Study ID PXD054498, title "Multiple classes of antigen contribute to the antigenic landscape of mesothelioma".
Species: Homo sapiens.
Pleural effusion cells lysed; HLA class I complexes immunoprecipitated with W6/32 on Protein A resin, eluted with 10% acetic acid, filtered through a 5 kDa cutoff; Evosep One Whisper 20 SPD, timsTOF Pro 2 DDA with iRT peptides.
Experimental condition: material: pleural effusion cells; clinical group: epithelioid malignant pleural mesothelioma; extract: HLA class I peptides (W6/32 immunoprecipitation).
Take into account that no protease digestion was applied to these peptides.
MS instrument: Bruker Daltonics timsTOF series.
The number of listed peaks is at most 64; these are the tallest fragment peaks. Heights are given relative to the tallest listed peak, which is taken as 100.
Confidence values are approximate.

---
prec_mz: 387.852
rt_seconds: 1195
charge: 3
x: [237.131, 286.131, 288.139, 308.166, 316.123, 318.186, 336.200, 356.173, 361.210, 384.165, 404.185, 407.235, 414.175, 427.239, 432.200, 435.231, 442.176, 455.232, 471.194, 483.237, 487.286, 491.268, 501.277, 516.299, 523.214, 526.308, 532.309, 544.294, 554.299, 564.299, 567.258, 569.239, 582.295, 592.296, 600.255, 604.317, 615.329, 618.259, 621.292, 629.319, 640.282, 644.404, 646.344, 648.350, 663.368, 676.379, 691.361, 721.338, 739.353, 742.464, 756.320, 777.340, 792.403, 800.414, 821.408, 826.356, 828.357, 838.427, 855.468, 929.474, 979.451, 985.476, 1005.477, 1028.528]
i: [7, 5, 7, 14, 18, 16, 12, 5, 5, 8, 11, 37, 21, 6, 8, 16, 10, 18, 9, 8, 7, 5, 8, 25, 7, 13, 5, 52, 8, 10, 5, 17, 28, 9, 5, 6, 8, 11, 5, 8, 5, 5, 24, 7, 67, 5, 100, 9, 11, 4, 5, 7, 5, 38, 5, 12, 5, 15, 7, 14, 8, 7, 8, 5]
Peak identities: [(471.194, "y3 +HEW"), (618.259, "y4 +F"), (826.356, "y6 +AH"), (237.131, "b2 +HV"), (336.200, "b3 +V"), (407.235, "b4 +A"), (544.294, "b5 +H"), (691.361, "b6 +F"), (316.123, "y2-H2O"), (600.255, "y4-H2O"), (318.186, "b3-H2O"), (516.299, "a5"), (663.368, "a6"), (308.166, "int VAH"), (356.173, "int AHF"), (414.175, "int FHE"), (455.232, "int VAHF")]
Proposed peptides:
* HVVAHFHEW	99%
Modified residues: none | Molecular formula: C56H72N16O12 | Cleavages seen: 5 of 8 | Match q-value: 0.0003 | Source protein: Glycogen [starch] synthase, muscle (GYS1, P13807) | Protein positions: 174-182